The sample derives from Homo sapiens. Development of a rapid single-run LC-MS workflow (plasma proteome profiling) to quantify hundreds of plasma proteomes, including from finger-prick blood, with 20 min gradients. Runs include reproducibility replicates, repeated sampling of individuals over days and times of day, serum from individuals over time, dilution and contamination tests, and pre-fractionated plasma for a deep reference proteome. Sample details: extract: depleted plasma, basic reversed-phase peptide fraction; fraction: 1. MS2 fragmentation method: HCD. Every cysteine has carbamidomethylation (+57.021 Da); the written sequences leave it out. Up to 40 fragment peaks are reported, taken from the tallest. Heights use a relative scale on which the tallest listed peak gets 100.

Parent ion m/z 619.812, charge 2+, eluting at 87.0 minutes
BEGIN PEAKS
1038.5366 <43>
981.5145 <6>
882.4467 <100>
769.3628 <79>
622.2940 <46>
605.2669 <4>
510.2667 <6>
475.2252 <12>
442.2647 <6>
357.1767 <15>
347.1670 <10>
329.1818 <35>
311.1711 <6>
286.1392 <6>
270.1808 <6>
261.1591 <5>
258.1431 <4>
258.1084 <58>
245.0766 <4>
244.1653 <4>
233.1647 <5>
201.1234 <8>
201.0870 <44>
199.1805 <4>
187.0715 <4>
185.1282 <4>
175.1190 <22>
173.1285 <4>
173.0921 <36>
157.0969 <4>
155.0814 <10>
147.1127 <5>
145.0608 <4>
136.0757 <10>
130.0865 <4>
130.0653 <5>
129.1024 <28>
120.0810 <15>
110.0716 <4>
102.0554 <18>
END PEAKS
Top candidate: AEGVLFFQGDR (firm, 99%)
Formula: C56H83N15O17
Theoretical neutral mass: 1237.6091 Da
Share of listed intensity explained: 87%
Annotated peaks: 175.1190 y1, 347.1670 y3, 475.2252 y4, 622.2940 y5, 769.3628 y6, 882.4467 y7, 981.5145 y8, 1038.5366 y9, 201.0870 b2, 258.1084 b3, 357.1767 b4, 605.2669 y5-NH3, 173.0921 a2, 329.1818 a4, 129.1024 internal-GV-CO, 157.0969 internal-GV, 187.0715 internal-EG, 233.1647 internal-LF-CO, 261.1591 internal-LF, 270.1808 internal-GVL, 286.1392 internal-EGV, 102.0554 immonium E, 120.0810 immonium F